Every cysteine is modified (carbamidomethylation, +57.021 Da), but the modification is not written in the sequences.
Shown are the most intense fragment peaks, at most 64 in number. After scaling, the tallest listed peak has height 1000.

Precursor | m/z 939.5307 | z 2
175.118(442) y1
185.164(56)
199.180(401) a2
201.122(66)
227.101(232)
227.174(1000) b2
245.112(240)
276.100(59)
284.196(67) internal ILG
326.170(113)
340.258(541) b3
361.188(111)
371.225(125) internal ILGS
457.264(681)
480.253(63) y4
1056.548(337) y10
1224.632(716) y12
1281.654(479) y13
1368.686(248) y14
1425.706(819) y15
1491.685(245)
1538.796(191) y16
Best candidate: LLILGSGPAGYTAAIYAAR
Posterior probability: 50%
Other candidates: LIIIGSGPAGYTAAIYAAR, probability 50%
These differ only by I and L, which have the same mass.

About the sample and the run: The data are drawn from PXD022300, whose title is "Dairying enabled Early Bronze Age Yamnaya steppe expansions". Recorded for this sample: organism: Homo sapiens; material: dental calculus (ancient). Peptides were generated by digestion with trypsin. Analysis was carried out on Q Exactive HF.